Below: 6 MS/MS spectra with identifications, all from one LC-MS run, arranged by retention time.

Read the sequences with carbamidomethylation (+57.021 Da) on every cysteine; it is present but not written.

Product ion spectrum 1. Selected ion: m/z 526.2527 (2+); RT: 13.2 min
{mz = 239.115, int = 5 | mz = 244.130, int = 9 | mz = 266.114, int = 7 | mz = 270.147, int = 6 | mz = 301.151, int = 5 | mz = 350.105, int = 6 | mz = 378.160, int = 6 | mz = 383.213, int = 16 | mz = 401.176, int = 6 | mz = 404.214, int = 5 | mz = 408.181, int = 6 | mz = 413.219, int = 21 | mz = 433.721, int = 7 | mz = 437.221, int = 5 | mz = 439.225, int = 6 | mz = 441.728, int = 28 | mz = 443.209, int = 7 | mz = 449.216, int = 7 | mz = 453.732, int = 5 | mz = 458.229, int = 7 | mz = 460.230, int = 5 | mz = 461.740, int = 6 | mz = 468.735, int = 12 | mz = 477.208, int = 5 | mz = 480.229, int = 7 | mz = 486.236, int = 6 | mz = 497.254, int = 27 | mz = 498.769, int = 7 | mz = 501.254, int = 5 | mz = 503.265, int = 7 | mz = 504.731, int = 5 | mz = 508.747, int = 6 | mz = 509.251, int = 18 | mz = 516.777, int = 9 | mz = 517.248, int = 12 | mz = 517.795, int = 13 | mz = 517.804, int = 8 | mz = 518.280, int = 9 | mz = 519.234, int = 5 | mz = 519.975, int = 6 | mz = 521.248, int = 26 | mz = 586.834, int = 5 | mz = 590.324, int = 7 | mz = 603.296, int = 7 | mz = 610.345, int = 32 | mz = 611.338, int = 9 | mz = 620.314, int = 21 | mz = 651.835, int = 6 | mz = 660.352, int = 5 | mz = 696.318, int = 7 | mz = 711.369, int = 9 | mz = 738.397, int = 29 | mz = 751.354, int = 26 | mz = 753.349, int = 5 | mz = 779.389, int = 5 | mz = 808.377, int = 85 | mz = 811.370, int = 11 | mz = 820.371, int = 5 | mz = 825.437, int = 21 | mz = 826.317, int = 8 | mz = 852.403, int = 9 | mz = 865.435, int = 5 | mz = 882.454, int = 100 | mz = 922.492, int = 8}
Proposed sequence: DKGMVNTMR
Estimated probability: 99%
Competing matches: none close
Calculated mass: 1050.4950 Da
Precursor neutral mass: 1050.491 Da
What each peak is: y4 (521.248); y5 (620.314); y6 (751.354); y7 (808.377); y8^2 (468.735); b2 (244.130); b3 (301.151); y5-NH3 (603.296); y8-NH3^2 (460.230); p-H2O^2 (517.248)

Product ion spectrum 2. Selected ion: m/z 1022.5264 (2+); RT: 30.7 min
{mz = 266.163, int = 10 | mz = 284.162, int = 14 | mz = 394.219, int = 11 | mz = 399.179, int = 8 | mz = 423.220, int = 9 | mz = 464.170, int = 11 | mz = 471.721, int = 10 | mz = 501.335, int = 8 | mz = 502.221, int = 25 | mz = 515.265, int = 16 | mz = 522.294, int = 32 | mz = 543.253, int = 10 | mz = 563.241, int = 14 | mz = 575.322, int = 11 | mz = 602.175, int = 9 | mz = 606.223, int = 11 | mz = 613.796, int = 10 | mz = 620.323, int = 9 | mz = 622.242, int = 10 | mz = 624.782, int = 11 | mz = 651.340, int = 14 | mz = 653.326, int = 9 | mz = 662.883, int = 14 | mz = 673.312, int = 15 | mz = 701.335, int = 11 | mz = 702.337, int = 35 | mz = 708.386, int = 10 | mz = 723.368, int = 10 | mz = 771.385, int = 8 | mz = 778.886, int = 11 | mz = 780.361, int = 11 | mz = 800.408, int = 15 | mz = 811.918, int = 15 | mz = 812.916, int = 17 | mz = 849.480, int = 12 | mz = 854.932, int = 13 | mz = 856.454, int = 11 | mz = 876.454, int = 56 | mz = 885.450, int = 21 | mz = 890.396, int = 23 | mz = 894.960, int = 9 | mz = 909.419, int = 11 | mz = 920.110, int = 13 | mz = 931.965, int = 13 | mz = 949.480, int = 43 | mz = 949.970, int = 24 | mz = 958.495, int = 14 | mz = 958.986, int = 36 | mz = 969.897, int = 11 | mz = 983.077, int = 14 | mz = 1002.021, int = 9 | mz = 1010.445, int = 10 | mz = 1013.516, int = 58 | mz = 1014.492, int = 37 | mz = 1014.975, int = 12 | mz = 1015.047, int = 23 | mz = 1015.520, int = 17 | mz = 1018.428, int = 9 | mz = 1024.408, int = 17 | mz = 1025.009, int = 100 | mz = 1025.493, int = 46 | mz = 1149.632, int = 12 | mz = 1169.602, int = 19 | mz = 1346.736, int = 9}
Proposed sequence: KHNYSAGPSILPQEVFEK
Estimated probability: 99%
Competing matches: none close
Calculated mass: 2043.0425 Da
Protein match: Phosphoserine aminotransferase (serC, A0A444VUA8)
Protein positions: 3-20
Precursor neutral mass: 2043.038 Da
What each peak is: y3 (423.220); y4 (522.294); y5 (651.340); y7 (876.454); y17^2 (958.495); b2 (266.163); b6 (701.335); b9^2 (471.721); b17^2 (949.480); y17-NH3^2 (949.970); p-H2O^2 (1013.516)

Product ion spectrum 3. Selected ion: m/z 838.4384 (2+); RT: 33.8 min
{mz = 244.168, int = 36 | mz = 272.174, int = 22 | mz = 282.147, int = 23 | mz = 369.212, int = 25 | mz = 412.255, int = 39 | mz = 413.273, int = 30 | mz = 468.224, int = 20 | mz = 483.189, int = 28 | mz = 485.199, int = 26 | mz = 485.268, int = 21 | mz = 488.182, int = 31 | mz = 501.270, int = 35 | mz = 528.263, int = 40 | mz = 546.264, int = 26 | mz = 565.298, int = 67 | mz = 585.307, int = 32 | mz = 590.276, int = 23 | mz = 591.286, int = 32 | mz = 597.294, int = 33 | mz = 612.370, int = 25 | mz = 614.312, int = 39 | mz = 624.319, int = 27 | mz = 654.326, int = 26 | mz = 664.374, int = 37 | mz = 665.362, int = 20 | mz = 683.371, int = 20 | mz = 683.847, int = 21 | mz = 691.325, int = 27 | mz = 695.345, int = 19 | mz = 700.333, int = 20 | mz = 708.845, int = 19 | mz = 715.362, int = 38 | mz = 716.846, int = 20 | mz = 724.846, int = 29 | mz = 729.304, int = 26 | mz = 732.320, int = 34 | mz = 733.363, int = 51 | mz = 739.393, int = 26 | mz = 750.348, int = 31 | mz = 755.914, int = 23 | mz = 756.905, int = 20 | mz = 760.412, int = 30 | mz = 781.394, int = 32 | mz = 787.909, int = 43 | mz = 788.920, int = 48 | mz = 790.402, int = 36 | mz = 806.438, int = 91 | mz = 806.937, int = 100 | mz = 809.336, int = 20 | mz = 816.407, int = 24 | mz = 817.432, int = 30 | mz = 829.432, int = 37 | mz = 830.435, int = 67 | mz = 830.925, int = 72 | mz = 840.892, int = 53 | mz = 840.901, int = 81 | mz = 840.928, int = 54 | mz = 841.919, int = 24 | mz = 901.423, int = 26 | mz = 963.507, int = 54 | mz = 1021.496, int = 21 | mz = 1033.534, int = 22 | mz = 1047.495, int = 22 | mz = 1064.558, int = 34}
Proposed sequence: TPIGSFM[+15.9949]GGLSTVPAPK
Estimated probability: 90%
Competing matches: none close
Calculated mass: 1674.8651 Da
Precursor neutral mass: 1674.862 Da
What each peak is: y2 (244.168); y4 (412.255); y6 (612.370); y13^2 (654.326); y15^2 (739.393); y16^2 (787.909); b4 (369.212); b7 (750.348); y16-CH4SO^2 (755.914); b6-H2O (585.307); p-CH4SO^2 (806.438); p-H2O^2 (829.432); p-CH4SO^2 13C (806.937)

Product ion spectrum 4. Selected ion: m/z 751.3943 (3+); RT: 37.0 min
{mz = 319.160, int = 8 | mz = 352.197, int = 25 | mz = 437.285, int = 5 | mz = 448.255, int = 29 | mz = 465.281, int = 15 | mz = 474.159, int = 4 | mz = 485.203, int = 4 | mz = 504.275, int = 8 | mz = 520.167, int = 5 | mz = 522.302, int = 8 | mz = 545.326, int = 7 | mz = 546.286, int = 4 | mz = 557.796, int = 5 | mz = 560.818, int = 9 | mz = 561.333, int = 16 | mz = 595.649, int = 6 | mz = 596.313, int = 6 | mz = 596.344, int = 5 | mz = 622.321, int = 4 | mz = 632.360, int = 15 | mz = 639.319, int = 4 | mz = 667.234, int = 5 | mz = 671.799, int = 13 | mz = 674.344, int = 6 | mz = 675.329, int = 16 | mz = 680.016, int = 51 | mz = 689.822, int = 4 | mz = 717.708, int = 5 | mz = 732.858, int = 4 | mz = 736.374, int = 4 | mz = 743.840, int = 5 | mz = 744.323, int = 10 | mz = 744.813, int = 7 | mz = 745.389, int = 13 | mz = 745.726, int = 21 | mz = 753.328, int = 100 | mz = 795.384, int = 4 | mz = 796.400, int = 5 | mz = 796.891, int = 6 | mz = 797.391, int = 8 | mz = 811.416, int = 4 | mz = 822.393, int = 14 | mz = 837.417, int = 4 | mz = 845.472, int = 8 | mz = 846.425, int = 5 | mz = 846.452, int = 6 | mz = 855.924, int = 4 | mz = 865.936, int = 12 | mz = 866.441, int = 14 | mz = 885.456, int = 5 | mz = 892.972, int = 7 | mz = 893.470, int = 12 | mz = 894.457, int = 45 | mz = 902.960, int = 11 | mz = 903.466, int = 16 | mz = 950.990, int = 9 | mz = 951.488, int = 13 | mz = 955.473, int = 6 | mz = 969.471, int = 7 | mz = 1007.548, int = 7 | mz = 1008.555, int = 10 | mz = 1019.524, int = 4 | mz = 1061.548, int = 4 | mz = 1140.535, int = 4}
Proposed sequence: TLHLGPYVGAETDHTVIPFGK
Estimated probability: 99%
Competing matches: none close
Calculated mass: 2251.1637 Da
Precursor neutral mass: 2251.161 Da
What each peak is: y4 (448.255); y5 (561.333); y10^2 (557.796); y11^2 (622.321); y16^2 (865.936); y17^2 (894.457); y18^2 (950.990); y19^2 (1019.524); y19^3 (680.016); y20^3 (717.708); b3 (352.197); b4 (465.281); b5 (522.302); b15^2 (796.891); b16^2 (846.425); b17^2 (902.960); b18^2 (951.488); y17-H2O^2 (885.456); b16-H2O^2 (837.417); a4 (437.285); p-H2O^3 (745.389); p-NH3^3 (745.726); b15^2 13C (797.391); y16^2 13C (866.441); b17^2 13C (903.466)

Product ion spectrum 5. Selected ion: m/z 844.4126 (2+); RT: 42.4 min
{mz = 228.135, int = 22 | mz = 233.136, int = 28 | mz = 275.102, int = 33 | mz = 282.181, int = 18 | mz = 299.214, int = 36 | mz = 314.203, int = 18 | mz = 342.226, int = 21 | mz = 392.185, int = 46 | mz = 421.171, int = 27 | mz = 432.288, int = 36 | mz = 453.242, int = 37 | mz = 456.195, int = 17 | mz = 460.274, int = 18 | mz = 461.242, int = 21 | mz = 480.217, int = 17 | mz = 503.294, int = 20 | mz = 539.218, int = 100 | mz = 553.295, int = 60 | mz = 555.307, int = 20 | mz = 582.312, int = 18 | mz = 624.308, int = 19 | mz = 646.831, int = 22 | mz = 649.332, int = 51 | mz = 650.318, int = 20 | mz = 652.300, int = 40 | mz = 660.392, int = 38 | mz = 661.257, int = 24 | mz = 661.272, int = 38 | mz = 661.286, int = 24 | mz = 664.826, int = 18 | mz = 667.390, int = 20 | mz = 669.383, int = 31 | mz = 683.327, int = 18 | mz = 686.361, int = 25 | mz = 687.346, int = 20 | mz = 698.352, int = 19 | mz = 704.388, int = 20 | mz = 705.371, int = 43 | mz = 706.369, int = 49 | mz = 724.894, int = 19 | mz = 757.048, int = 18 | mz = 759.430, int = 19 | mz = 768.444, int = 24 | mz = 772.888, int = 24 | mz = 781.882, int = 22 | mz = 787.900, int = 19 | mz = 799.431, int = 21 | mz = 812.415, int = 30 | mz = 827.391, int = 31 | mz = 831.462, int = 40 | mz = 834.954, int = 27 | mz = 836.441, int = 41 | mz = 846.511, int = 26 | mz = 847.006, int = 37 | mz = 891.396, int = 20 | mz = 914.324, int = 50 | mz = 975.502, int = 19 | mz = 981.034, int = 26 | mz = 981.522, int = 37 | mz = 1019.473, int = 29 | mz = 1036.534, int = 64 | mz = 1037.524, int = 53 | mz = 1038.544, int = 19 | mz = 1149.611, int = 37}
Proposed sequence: DYLM[+15.9949]LNDFEVTLAK
Estimated probability: 90%
Competing matches: none close
Calculated mass: 1686.8175 Da
Protein match: DNA-binding response regulator, OmpR family, contains REC and winged-helix (WHTH) domain (ompR, A0AAC9GKC4)
Protein positions: 23-36
Precursor neutral mass: 1686.811 Da
What each peak is: y4 (432.288); y6 (660.392); y9 (1036.534); y10 (1149.611); y12^2 (705.371); b3 (392.185); b4 (539.218); b5 (652.300); y3-NH3 (314.203); y8-NH3^2 (453.242); a5 (624.308); p-CH4SO^2 (812.415)

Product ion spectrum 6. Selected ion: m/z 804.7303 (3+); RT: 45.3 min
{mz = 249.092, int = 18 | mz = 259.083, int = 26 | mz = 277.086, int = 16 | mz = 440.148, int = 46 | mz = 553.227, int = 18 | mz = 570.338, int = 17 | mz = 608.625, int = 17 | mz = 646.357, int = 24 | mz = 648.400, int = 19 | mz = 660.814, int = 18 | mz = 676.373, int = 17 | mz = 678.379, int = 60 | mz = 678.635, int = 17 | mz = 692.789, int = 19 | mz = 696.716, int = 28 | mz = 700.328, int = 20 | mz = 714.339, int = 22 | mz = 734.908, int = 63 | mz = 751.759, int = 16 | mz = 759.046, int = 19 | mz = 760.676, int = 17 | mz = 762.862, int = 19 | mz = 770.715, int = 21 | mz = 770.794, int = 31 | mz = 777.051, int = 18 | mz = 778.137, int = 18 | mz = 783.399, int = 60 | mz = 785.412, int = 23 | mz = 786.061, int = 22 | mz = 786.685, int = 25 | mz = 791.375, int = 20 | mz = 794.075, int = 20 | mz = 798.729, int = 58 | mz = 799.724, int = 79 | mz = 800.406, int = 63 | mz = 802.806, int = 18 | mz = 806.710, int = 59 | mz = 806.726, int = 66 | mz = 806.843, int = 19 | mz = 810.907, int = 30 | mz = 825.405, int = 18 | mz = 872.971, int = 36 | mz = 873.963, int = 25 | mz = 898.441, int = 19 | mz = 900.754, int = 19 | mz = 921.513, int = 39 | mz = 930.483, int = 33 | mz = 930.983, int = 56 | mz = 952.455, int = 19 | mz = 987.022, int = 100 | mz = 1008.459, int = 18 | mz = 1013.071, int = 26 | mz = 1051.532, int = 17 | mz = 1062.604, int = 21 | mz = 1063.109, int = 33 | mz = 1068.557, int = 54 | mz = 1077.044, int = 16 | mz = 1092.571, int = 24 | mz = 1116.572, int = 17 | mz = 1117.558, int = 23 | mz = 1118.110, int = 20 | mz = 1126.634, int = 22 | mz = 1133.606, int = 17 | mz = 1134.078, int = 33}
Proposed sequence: M[+15.9949]EYLDFELPIKELEEQLEK
Estimated probability: 85%
Competing matches: M[+15.9949]EYLDFELPIKELEEQIEK, 5%
Calculated mass: 2411.1818 Da
Precursor neutral mass: 2411.169 Da
What each peak is (best match): y11^2 (678.379); y12^2 (734.908); y14^2 (872.971); y15^2 (930.483); y16^2 (987.022); y17^2 (1068.557); b2 (277.086); b3 (440.148); b4 (553.227); b12^2 (762.862); b13-NH3^2 (810.907); a2 (249.092); p-CH4SO^3 (783.399); p-H2O^3 (798.729); y15^2 13C (930.983)

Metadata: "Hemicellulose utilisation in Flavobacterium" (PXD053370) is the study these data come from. The material is from Flavobacterium sp. F52. Sample conditions: material: whole cells; medium: minimal A medium with glucose. Enzyme used for proteolysis: trypsin. Spectra from Orbitrap Fusion.